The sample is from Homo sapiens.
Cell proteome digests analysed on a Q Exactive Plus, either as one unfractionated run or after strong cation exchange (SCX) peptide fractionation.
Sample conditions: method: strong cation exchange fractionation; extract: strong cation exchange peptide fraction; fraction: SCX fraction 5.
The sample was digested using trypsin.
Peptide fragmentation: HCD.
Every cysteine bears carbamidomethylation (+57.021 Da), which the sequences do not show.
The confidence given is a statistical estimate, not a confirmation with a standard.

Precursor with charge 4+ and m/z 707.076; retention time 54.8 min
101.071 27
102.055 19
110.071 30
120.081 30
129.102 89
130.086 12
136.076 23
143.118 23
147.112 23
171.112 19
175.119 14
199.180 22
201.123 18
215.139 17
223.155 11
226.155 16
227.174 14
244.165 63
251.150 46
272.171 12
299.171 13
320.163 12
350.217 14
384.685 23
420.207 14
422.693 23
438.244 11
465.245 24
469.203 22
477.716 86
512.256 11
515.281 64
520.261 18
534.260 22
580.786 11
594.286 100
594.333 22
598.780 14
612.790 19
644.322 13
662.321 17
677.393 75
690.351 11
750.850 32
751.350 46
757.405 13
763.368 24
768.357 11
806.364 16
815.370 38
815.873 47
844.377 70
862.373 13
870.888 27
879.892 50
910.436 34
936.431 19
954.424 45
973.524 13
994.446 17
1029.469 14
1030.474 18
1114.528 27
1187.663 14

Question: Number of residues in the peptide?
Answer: Residues: 25.

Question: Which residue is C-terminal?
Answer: The residue is lysine (K).

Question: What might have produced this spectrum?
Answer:
  KTAHNSEADLEESFNEHELEPSSPK (prob. 99%)

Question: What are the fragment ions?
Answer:
* 129.102 = y1-H2O
* 477.716 = b9++
* 515.281 = y5
* 244.165 = y2
* 879.892 = y15++
* 815.873 = y14++ isotope
* 751.350 = y13++ isotope
* 954.424 = b9
* 815.370 = y14++
* 750.850 = y13++
* 110.071 = immonium H
* 120.081 = immonium F
* 870.888 = y15-H2O++
* 147.112 = y1
* 384.685 = b7++
* 534.260 = b10++
* 469.203 = b9-NH3++
* 102.055 = immonium E
* 936.431 = y16++
* 226.155 = y2-H2O
* 806.364 = y14-H2O++
* 420.207 = b8++
* 598.780 = b11++
* 1029.469 = y18++
* 644.322 = y6
* 757.405 = y7
* 320.163 = b6++
* 130.086 = y1-NH3
* 438.244 = b4
* 768.357 = b7
* 512.256 = y9++

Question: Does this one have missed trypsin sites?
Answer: Cleavage was missed after K1, for a total of 1.

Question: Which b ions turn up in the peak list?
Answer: b4, b6, b7, b8, b9, b10 and b11.

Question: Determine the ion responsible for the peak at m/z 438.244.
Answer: m/z 438.244 = b4; the first 4 residues (KTAH), charge 1+.